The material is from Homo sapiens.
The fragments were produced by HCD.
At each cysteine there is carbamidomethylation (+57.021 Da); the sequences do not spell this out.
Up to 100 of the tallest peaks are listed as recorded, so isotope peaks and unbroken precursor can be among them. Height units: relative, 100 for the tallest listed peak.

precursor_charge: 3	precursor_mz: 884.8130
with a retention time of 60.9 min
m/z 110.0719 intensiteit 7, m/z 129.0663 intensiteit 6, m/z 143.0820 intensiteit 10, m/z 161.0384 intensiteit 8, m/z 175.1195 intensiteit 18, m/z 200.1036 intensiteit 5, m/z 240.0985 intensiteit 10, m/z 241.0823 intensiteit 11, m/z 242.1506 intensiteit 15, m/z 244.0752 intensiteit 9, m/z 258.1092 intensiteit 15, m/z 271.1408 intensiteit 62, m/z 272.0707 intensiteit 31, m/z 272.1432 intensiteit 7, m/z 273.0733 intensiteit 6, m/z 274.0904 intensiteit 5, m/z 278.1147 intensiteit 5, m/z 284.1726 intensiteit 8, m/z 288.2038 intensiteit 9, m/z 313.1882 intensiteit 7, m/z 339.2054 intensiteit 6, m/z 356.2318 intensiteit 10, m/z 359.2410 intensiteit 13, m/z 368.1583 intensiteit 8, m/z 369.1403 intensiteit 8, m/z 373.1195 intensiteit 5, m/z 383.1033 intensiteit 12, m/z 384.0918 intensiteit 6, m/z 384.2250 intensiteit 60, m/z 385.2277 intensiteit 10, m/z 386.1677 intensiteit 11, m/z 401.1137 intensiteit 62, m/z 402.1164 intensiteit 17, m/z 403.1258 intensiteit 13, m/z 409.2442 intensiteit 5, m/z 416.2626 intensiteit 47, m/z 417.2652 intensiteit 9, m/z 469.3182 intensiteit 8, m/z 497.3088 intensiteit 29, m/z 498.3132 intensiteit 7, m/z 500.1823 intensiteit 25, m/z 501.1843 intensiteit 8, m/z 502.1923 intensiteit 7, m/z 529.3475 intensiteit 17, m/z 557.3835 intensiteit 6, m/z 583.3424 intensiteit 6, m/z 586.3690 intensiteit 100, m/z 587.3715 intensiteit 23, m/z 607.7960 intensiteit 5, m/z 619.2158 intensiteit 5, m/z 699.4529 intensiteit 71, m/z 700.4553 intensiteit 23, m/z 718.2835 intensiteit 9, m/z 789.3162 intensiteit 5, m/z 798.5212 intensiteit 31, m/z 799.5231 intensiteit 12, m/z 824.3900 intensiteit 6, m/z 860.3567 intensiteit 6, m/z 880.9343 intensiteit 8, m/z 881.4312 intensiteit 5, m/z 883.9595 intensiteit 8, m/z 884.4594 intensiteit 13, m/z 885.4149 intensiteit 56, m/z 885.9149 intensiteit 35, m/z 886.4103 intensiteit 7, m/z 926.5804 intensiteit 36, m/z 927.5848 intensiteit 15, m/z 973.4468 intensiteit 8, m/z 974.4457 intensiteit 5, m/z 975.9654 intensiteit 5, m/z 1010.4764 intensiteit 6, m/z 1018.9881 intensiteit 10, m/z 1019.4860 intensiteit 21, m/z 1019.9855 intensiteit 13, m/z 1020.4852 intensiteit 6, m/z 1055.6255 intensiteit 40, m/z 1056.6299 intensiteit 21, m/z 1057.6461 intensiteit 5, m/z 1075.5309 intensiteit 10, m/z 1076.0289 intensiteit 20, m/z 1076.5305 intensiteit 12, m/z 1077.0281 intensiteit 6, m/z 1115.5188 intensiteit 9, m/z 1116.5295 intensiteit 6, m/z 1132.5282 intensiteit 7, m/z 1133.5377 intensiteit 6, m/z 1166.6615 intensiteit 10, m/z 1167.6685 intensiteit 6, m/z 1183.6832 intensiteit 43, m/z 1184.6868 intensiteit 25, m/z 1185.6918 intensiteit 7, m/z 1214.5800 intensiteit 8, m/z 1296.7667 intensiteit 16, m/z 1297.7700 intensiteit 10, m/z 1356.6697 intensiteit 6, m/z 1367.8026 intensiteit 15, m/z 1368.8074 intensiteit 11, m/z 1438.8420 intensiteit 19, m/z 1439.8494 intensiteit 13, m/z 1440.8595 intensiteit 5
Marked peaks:
175.1195,y1
288.2038,y2
359.2410,y3
416.2626,y4
529.3475,y5
586.3690,y6
699.4529,y7
798.5212,y8
926.5804,y9
1055.6255,y10
1183.6832,y11
1296.7667,y12
1367.8026,y13
1438.8420,y14
1115.5188,b10
1214.5800,b11
1356.6697,b13
1166.6615,y11-NH3
583.3424,y11-H2O²⁺
129.0663,int GA
143.0820,int AA
240.0985,int QE-H2O
242.1506,int QL
258.1092,int QE
313.1882,int AIQ
368.1583,int QEQ-H2O
384.2250,int AAIQ
386.1677,int QEQ
385.2277,int AAIQ isotope
417.2652,y4 isotope
587.3715,y6 isotope
700.4553,y7 isotope
799.5231,y8 isotope
927.5848,y9 isotope
1056.6299,y10 isotope
1116.5295,b10 isotope
1167.6685,y11-NH3 isotope
1184.6868,y11 isotope
1185.6918,y11 2nd isotope
1297.7700,y12 isotope
1368.8074,y13 isotope
1439.8494,y14 isotope
1440.8595,y14 2nd isotope
Candidate peptides:
- [Acetyl]-AQLIGTCSQNVAAIQEQVLGLGALR | firm, 99%
Modified residues: acetylation on the N-terminus
Chemical formula: C113H194N34O37S
Theoretical neutral mass: 2651.4065 Da
Precursor mass error: +4.0 ppm
Order taken from the database: A1-N10